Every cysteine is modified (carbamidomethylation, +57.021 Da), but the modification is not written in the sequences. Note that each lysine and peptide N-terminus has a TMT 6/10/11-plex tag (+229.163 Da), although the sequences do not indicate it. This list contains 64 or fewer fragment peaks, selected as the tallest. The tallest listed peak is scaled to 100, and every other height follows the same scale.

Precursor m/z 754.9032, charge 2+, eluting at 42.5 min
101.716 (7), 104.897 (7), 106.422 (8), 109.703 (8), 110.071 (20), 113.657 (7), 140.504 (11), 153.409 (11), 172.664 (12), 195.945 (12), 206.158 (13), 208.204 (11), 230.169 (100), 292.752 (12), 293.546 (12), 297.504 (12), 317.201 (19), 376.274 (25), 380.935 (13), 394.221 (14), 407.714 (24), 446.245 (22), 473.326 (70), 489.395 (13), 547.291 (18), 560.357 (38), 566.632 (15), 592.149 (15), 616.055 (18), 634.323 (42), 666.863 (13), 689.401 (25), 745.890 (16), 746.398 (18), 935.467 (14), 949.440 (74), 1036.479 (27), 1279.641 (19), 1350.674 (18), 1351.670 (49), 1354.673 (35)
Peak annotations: 376.274 -> y1 | 473.326 -> y2 | 560.357 -> y3 | 689.401 -> y4 | 317.201 -> b1 | 446.245 -> b2 | 547.291 -> b3 | 634.323 -> b4 | 949.440 -> b6 | 1036.479 -> b7 | 745.890 -> parent-H2O^2 | 230.169 -> intact tag | 746.398 -> parent-H2O^2 isotope
Peptide call: SETSWESPK
Est. probability: 99%
Not ruled out: none in contention
Mods: only the fixed ones
Calculated mass: 1507.7924 Da
Matched intensity: 54%
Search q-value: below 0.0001
Source protein: Metadherin (MTDH, A0ABI7ZI33)
Residues: 592-600
Organism: Felis catus
Neutral mass: 1507.792 Da

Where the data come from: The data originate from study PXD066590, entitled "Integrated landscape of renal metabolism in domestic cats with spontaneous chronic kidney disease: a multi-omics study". This one is from Felis catus. The sample: material: kidney cortex. The protease here was trypsin. The mass spectrometer was Orbitrap Fusion Lumos.